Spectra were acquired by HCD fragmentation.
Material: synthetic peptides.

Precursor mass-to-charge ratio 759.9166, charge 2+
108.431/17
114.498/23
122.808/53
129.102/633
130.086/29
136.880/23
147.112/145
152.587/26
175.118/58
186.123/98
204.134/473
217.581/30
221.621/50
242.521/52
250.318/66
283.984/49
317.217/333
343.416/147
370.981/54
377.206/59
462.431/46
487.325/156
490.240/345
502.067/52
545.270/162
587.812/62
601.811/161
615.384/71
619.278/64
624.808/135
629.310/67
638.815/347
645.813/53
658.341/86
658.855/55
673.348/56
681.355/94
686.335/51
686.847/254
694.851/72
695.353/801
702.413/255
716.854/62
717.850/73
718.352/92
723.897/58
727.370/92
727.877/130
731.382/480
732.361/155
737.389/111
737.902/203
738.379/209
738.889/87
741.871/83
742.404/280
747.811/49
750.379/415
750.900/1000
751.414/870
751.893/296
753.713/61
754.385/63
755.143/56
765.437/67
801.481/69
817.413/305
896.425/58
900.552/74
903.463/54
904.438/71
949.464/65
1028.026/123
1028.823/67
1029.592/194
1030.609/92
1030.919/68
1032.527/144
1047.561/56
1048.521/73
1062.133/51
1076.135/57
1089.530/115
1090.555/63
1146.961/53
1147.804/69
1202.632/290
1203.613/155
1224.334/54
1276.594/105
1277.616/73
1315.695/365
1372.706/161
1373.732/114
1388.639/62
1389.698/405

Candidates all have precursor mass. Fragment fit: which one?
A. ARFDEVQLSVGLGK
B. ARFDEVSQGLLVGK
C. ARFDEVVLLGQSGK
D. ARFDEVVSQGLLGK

ARFDEVVSQGLLGK, candidate D.

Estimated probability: 99%
Explained peaks:
147.112 → y1 +K
204.134 → y2 +G
317.217 → y3 +L
487.325 → y5 +GL
615.384 → y6 +Q
702.413 → y7 +S
801.481 → y8 +V
900.552 → y9 +V
1029.592 → y10 +E
490.240 → b4
619.278 → b5 +E
718.352 → b6 +V
817.413 → b7 +V
904.438 → b8 +S
1032.527 → b9 +Q
1089.530 → b10 +G
545.270 → b10 2+
1202.632 → b11 +L
601.811 → b11 2+
1315.695 → b12 +L
1372.706 → b13 +G
129.102 → y1-H2O
130.086 → y1-NH3
186.123 → y2-H2O
750.900 → parent-H2O 2+
751.414 → parent-NH3 2+